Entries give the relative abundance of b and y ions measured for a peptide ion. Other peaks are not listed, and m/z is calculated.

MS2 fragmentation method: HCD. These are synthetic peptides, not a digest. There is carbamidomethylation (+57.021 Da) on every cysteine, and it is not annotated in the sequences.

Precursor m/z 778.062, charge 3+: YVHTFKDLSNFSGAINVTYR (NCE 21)
263.139 6 b2
338.182 18 y2
400.198 29 b3
439.230 29 y3
490.762 12 y9 2+
501.246 6 b4
538.298 12 y4
564.296 12 y10 2+
603.301 24 b10 2+
648.314 12 b5
652.341 82 y5
664.833 6 y12 2+
676.835 82 b11 2+
720.351 100 b12 2+
748.862 29 b13 2+
765.425 71 y6
784.381 94 b14 2+
836.462 24 y7
840.923 47 b15 2+
893.484 100 y8
897.944 12 b16 2+
916.471 12 y16 2+
947.478 18 b17 2+
966.994 29 y17 2+
980.516 100 y9
998.002 18 b18 2+
1004.520 12 b8
1035.524 24 y18 2+
1091.552 6 b9
1127.584 18 y10

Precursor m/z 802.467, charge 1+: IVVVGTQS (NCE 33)
213.160 100 b2
234.108 22 y2
312.228 95 b3
335.156 9 y3
392.178 7 y4
411.297 7 b4
468.318 5 b5
491.246 14 y5
569.366 3 b6
590.314 5 y6

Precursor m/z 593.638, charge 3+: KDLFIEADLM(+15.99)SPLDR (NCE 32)
175.119 18 y1
244.129 7 b2
250.645 19 y4 2+
290.146 6 y2
294.161 6 y5 2+
357.213 10 b3
367.679 4 y6 2+
373.708 3 b6 2+
403.230 10 y3
409.226 1 b7 2+
424.221 5 y7 2+
466.740 1 b8 2+
500.283 64 y4
504.282 17 b4
587.315 100 y5
617.366 26 b5
640.316 3 b11 2+
734.350 43 y6
746.408 20 b6
817.445 8 b7
847.434 7 y7
932.472 63 b8
962.461 5 y8
1033.498 4 y9
1045.556 21 b9

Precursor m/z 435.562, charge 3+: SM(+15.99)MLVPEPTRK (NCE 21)
147.113 3 y1
235.075 39 b2
251.161 41 y4 2+
364.208 97 y6 2+
366.115 19 b3
404.262 4 y3
413.743 29 y7 2+
470.285 15 y8 2+
479.199 36 b4
501.314 100 y4
535.805 100 y9 2+
578.268 46 b5
609.323 5 y10 2+
630.357 9 y5
675.320 4 b6
727.410 68 y6
804.363 2 b7
826.478 3 y7

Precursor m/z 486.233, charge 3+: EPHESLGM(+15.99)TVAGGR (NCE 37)
175.119 11 y1
230.137 1 y5 2+
232.140 2 y2
289.162 25 y3
360.199 100 y4
364.162 4 b3
459.267 24 y5
493.204 1 b4
560.315 21 y6
580.236 2 b5
693.320 2 b6
750.342 10 b7
897.377 2 b8
998.425 1 b9

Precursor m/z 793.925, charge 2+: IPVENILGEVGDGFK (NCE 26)
147.113 6 y1
211.144 23 b2
310.213 13 b3
351.203 19 y3
439.255 13 b4
523.251 13 y5
553.298 26 b5
622.320 13 y6
666.382 29 b6
737.383 100 y14 2+
779.466 13 b7
808.384 55 y8
921.468 55 y9
965.530 3 b9
1034.552 10 y10
1148.595 19 y11
1236.647 3 b12
1277.637 26 y12
1376.706 16 y13
1473.758 3 y14